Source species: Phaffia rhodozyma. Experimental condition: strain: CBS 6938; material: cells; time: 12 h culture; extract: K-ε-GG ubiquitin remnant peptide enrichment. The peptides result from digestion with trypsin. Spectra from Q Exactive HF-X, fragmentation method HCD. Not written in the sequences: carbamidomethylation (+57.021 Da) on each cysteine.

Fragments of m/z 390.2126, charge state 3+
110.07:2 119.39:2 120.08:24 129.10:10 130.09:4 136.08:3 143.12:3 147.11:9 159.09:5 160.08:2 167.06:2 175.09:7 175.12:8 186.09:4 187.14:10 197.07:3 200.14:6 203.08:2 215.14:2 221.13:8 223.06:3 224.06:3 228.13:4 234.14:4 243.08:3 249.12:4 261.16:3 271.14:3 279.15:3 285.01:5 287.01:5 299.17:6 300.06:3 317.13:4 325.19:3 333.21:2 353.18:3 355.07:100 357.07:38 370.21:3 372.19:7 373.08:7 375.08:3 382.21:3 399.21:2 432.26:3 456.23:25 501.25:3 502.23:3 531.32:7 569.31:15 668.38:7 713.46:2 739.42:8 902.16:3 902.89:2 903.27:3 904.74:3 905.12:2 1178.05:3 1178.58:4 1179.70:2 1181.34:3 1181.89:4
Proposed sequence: MANLAVIGSHR
Estimated probability: 0.99
Mods: none
Chemical formula: C49H85N17O14S
Theoretical neutral mass: 1167.6183 Da
Explained intensity: 19%
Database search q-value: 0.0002
Protein: Alpha-1,4 glucan phosphorylase (A0A0F7ST63)
Position in protein: 494-504
Organism: Phaffia rhodozyma
Precursor neutral mass: 1167.616 Da
Assignments:
110.07 2 H immonium
119.39 2 ?
120.08 24 ?
129.10 10 ?
130.09 4 ?
136.08 3 ?
143.12 3 ?
147.11 9 ?
159.09 5 ?
160.08 2 ?
167.06 2 ?
175.09 7 a2
175.12 8 y1
186.09 4 ?
187.14 10 ?
197.07 3 ?
200.14 6 ?
203.08 2 b2
215.14 2 ?
221.13 8 ?
223.06 3 ?
224.06 3 ?
228.13 4 ?
234.14 4 ?
243.08 3 ?
249.12 4 ?
261.16 3 ?
271.14 3 ?
279.15 3 ?
285.01 5 ?
287.01 5 ?
299.17 6 ?
300.06 3 ?
317.13 4 b3
325.19 3 ?
333.21 2 ?
353.18 3 ?
355.07 100 ?
357.07 38 ?
370.21 3 ?
372.19 7 ?
373.08 7 ?
375.08 3 ?
382.21 3 ?
399.21 2 y3
432.26 3 ?
456.23 25 y4
501.25 3 b5
502.23 3 ?
531.32 7 ?
569.31 15 y5
668.38 7 y6
713.46 2 ?
739.42 8 y7
902.16 3 ?
902.89 2 ?
903.27 3 ?
904.74 3 ?
905.12 2 ?
1178.05 3 ?
1178.58 4 ?
1179.70 2 ?
1181.34 3 ?
1181.89 4 ?